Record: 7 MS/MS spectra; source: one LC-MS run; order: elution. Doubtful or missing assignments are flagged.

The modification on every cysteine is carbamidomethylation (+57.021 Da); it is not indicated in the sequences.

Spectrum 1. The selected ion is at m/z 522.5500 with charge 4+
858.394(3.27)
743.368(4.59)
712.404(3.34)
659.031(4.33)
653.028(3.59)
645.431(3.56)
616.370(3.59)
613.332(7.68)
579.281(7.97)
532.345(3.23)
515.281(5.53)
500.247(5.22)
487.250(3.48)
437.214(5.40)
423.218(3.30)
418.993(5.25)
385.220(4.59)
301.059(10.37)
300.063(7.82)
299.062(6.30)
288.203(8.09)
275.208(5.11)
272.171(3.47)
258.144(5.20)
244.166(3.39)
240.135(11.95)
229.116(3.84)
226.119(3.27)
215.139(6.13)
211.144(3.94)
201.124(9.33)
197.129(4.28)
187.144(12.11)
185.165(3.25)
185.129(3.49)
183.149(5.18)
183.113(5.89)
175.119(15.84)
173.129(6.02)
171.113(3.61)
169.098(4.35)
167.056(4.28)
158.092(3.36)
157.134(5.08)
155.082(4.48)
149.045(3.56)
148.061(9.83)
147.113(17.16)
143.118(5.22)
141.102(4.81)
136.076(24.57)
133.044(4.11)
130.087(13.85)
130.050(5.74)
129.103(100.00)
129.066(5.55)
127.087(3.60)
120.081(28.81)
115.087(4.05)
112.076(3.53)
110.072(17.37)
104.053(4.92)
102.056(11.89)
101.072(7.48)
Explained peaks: 147.113 -> y1 +K, 275.208 -> y2 +K, 532.345 -> y4 +KE, 645.431 -> y5 +L, 616.370 -> y10²⁺, 229.116 -> b2 +LD, 613.332 -> b5 +LRD, 129.103 -> y1-H2O, 130.087 -> y1-NH3, 201.124 -> a2, 102.056 -> imm. E
Putative peptide: LDLRDDKDTIEKLKEKK
Probability correct: 0.90
Modified residues: none | Intensity explained: 34% | Precursor neutral mass: 2086.171 Da

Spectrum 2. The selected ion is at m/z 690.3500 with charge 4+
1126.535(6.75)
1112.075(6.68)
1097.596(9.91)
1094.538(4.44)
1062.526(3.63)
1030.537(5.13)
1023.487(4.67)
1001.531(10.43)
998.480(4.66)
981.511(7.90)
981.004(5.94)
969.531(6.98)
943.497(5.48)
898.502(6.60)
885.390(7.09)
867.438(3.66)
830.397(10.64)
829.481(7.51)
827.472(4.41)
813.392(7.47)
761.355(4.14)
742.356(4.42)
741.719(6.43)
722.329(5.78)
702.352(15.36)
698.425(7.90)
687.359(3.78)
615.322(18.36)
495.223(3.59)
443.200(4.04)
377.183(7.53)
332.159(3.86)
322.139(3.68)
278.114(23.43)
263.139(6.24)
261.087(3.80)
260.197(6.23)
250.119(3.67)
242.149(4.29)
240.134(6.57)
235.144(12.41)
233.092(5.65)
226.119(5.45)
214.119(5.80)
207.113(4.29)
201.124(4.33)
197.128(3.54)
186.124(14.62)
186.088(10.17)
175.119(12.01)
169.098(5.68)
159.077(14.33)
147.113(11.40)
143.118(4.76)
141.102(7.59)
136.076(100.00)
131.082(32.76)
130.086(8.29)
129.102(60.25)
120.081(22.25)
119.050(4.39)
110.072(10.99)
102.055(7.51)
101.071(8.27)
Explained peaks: 147.113 -> y1 +K, 260.197 -> y2 +L, 829.481 -> y7, 1001.531 -> y9 +GD, 981.004 -> y17²⁺, 1030.537 -> y18²⁺ +V, 687.359 -> y18³⁺, 1112.075 -> y19²⁺ +Y, 741.719 -> y19³⁺, 867.438 -> y22³⁺ +YN(+0.98)V, 159.077 -> b2 +SA, 322.139 -> b3 +Y, 129.102 -> y1-H2O, 130.086 -> y1-NH3, 131.082 -> a2, 101.071 -> imm. Q, 102.055 -> imm. E, 120.081 -> imm. F, 136.076 -> imm. Y, 981.511 -> y17²⁺ M+1
Putative peptide: SAYN(+0.98)VYVAERFQEAKGDSPQEKLK
Probability correct: 0.45
Other candidates: SAYNVYVAERFQEAKGDSPQEKLK selected as M+1 [0.45]
Either deamidation, or the instrument picked a heavier isotope.
Precursor neutral mass: 2757.371 Da

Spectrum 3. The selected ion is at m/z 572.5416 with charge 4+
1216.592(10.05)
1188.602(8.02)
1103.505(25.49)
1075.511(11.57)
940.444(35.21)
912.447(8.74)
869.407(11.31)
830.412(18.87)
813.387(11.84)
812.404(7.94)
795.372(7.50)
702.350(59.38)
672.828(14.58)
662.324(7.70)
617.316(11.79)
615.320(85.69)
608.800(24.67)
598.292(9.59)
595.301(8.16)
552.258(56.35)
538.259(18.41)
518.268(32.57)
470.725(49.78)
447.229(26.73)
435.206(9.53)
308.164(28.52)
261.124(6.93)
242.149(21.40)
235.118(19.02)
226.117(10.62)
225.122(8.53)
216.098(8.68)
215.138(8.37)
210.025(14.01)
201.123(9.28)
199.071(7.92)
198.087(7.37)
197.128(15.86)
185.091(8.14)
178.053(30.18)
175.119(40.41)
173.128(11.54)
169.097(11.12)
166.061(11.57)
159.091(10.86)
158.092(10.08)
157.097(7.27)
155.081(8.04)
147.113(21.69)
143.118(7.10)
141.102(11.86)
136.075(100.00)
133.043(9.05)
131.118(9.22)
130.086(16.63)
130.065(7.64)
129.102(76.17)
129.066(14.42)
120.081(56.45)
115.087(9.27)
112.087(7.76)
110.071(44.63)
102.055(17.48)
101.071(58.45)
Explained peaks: 175.119 -> y1 +R, 447.229 -> y4 +GQS, 518.268 -> y5 +A, 615.320 -> y6 +P, 308.164 -> y6²⁺, 702.350 -> y7 +S, 830.412 -> y8 +Q, 235.118 -> b2 +PH, 869.407 -> b7, 435.206 -> b7²⁺, 940.444 -> b8 +A, 470.725 -> b8²⁺, 1103.505 -> b9 +Y, 552.258 -> b9²⁺, 1216.592 -> b10 +L, 608.800 -> b10²⁺, 672.828 -> b11²⁺ +Q, 158.092 -> y1-NH3, 598.292 -> y6-NH3, 812.404 -> y8-H2O, 813.387 -> y8-NH3, 912.447 -> b16-NH3²⁺, 1075.511 -> a9, 1188.602 -> a10, 129.066 -> int AG, 141.102 -> int PA-CO, 157.097 -> int SP-CO, 169.097 -> int PA, 185.091 -> int SP, 198.087 -> int QS-H2O, 216.098 -> int QS, 226.117 -> int PAG, 242.149 -> int LQ, 261.124 -> int PY, 101.071 -> imm. Q, 110.071 -> imm. H, 112.087 -> imm. R-NH3, 136.075 -> imm. Y
Putative peptide: PHSRPYMAYLQIQSPAGQSR
Probability correct: 0.99
Modified residues: none | Intensity explained: 69% | Precursor neutral mass: 2286.137 Da

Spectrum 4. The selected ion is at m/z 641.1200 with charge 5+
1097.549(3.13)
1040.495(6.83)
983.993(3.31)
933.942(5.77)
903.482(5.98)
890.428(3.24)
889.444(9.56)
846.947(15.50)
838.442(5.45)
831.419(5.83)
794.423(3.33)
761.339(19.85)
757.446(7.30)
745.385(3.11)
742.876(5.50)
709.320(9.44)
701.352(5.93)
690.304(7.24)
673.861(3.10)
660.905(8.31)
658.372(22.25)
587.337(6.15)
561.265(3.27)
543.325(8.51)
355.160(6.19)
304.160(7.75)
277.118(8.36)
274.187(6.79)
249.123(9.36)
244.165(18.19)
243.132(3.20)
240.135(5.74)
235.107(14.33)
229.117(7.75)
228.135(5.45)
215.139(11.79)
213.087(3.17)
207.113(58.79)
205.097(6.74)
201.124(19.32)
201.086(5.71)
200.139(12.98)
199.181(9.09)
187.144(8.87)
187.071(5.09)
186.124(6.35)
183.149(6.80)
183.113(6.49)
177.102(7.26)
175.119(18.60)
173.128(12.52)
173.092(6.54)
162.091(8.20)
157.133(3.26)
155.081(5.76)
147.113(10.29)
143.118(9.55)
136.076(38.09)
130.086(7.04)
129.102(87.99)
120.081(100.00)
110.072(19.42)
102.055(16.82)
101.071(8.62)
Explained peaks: 175.119 -> y1 +R, 304.160 -> y2 +E, 561.265 -> y4 +QE, 690.304 -> y5 +E, 761.339 -> y6 +A, 889.444 -> y7 +K, 890.428 -> y14²⁺, 933.942 -> y15²⁺ +S, 1040.495 -> y17²⁺ +NV, 831.419 -> y21³⁺, 235.107 -> b2 +SF, 207.113 -> a2, 101.071 -> imm. Q, 102.055 -> imm. E, 120.081 -> imm. F
Putative peptide: SFFEAKVQ(+0.98)AINVSSRFEEEIKAEQEER
Probability correct: 0.65
Other candidates: SFFEAKVQAIN(+0.98)VSSRFEEEIKAEQEER [0.15]; SFFEAKVQAINVSSRFEEEIKAEQEER selected as M+1 [0.10]
Precursor neutral mass: 3200.564 Da

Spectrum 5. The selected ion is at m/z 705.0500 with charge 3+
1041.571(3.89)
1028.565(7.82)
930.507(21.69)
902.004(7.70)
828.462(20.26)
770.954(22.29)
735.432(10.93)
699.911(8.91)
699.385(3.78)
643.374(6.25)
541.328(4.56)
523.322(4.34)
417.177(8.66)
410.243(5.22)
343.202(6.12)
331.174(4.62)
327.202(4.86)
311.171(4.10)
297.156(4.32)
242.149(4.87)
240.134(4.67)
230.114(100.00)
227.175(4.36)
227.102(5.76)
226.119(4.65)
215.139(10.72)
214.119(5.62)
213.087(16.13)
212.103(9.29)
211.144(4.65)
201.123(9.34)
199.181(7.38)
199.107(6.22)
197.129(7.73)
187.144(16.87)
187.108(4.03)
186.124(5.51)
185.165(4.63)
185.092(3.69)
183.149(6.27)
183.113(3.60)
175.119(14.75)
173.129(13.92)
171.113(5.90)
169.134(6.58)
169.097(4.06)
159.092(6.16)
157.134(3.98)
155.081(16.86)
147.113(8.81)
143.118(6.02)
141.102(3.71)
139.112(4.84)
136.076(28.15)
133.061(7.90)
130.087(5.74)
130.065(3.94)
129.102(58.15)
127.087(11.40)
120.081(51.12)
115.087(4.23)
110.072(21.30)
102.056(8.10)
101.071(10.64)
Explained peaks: 175.119 -> y1 +R, 643.374 -> y12²⁺, 699.911 -> y13²⁺ +L, 735.432 -> y14²⁺ +A, 770.954 -> y15²⁺ +A, 828.462 -> y16²⁺ +D, 902.004 -> y17²⁺ +F, 930.507 -> y18²⁺ +G, 311.171 -> b4, 541.328 -> y4-NH3, 1041.571 -> y10-NH3, 129.102 -> a2, 699.385 -> p-NH3³⁺, 212.103 -> int GPG, 230.114 -> int SAA, 242.149 -> int AIG, 417.177 -> int PGFD, 101.071 -> imm. Q, 120.081 -> imm. F
Putative peptide: VGPGFDAALQVSAAIGTNLRR
Probability correct: 0.90
Modified residues: none | Intensity explained: 52% | Precursor neutral mass: 2112.128 Da

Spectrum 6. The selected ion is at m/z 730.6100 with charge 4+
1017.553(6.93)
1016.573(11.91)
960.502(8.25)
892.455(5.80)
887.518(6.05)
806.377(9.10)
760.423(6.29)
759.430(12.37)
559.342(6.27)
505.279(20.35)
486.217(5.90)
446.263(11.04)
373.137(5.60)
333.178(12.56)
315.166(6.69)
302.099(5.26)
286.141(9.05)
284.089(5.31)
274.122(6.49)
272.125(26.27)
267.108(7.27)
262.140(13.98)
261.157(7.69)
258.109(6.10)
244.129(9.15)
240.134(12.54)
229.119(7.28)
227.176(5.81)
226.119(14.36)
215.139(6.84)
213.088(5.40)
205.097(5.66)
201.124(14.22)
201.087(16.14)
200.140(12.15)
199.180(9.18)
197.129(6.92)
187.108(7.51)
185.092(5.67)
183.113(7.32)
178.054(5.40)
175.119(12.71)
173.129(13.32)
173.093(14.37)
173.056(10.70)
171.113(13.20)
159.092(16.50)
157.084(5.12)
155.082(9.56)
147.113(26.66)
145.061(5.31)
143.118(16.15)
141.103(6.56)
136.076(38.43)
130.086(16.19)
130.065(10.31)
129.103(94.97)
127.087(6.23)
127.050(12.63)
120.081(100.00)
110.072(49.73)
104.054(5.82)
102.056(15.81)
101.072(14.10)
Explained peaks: 147.113 -> y1 +K, 262.140 -> y2 +D, 333.178 -> y3 +A, 446.263 -> y4 +I, 559.342 -> y5 +I, 759.430 -> y7 +AE, 887.518 -> y8 +K, 1016.573 -> y9 +E, 892.455 -> y16²⁺, 173.056 -> b2 +GD, 272.125 -> b3 +V, 129.103 -> y1-H2O, 130.086 -> y1-NH3, 315.166 -> y3-H2O, 145.061 -> a2, 244.129 -> a3, 258.109 -> int AEG, 284.089 -> int EGD-H2O, 286.141 -> int DVA, 302.099 -> int EGD, 373.137 -> int AEGD, 102.056 -> imm. E, 110.072 -> imm. H, 120.081 -> imm. F
Putative peptide: GDVAEGDLIEHFSQ(+0.98)FGTVEKAEIIADK
Probability correct: 0.70
Other candidates: GDVAEGDLIEHFSQFGTVEKAEIIADK selected as M+1 [0.20]
Either deamidation, or the instrument picked a heavier isotope.
Precursor neutral mass: 2918.411 Da

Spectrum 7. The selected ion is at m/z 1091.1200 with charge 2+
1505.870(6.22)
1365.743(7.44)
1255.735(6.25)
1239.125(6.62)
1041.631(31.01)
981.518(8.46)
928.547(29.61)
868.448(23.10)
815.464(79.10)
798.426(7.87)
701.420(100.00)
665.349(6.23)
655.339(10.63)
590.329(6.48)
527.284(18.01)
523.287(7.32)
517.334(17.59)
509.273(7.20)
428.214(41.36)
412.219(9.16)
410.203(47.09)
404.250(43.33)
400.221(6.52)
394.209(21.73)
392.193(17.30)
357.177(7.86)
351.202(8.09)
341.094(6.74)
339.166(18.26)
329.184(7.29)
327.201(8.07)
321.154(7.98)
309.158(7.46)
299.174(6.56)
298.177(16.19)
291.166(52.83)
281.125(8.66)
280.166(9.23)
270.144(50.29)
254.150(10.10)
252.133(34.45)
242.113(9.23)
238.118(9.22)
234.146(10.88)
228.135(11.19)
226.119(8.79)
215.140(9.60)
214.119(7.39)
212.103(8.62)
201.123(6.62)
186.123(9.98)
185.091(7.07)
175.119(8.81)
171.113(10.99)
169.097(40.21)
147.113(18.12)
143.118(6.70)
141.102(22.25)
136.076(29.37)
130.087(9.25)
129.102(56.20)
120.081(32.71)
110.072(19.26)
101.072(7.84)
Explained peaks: 147.113 -> y1 +K, 234.146 -> y2 +S, 291.166 -> y3 +G, 404.250 -> y4 +I, 517.334 -> y5 +L, 701.420 -> y7 +PS, 815.464 -> y8 +N, 928.547 -> y9 +I, 1041.631 -> y10 +L, 129.102 -> y1-H2O, 130.087 -> y1-NH3, 254.150 -> b3-H2O, 351.202 -> b4-H2O, 523.287 -> b6-H2O, 252.133 -> int PAT-H2O, 270.144 -> int PAT, 280.166 -> int SIP-H2O, 298.177 -> int SIP, 299.174 -> int AVQ, 327.201 -> int NVL, 357.177 -> int PATS, 412.219 -> int INPS, 428.214 -> int PATSA, 527.284 -> int PATSAV, 101.072 -> imm. Q
Putative peptide: ASIPATSAVQNVLINPSLIGSK selected as M+1
Probability correct: 0.85
Other candidates: another sequence or form [0.15]
Modified residues: none | Intensity explained: 58% | Precursor neutral mass: 2180.225 Da (M+1 peak)

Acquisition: Taxonomy: Homo sapiens. The sample: material: peripheral blood mononuclear cells; treatment: inflammatory stimulation; extract: nuclear proteins; method: Q Exactive LC-MS/MS. The peptides result from digestion with trypsin. Precursor fragmentation: HCD.